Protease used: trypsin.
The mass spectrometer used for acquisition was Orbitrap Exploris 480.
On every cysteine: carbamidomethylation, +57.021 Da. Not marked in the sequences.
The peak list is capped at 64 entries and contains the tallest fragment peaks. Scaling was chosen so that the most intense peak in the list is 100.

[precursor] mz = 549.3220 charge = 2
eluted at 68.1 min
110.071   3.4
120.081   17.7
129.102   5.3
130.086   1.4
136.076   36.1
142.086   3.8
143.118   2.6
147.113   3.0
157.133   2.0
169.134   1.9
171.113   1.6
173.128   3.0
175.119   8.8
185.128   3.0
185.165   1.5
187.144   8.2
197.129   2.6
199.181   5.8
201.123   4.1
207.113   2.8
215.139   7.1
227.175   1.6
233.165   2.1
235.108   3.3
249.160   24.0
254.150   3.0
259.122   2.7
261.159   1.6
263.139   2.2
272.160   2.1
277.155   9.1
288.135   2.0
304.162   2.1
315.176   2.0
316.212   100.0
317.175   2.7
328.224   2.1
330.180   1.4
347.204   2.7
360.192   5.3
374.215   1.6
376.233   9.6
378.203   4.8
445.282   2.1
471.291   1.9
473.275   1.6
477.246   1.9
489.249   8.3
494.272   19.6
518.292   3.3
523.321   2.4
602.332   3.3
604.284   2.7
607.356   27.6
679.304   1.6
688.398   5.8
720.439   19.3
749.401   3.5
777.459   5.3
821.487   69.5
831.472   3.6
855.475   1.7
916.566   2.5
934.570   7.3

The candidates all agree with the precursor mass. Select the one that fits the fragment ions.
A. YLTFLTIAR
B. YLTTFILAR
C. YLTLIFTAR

Choice C (YLTLIFTAR).

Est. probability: 99%
Fragment ions: immonium F 120.08, immonium Y 136.08, y1 175.12, internal LT-CO 187.14, internal LT-H2O 197.13, internal LI-CO 199.18, internal LT 215.14, internal LI 227.18, internal IF-CO 233.17, a2 249.16, internal IF 261.16, b2 277.16, internal LTL 328.22, y3-NH3 330.18, y3 347.20, b3-H2O 360.19, b3 378.20, b4-H2O 473.28, y4-NH3 477.25, y4 494.27, y5 607.36, y6 720.44, y7 821.49, y8-H2O 916.57, y8 934.57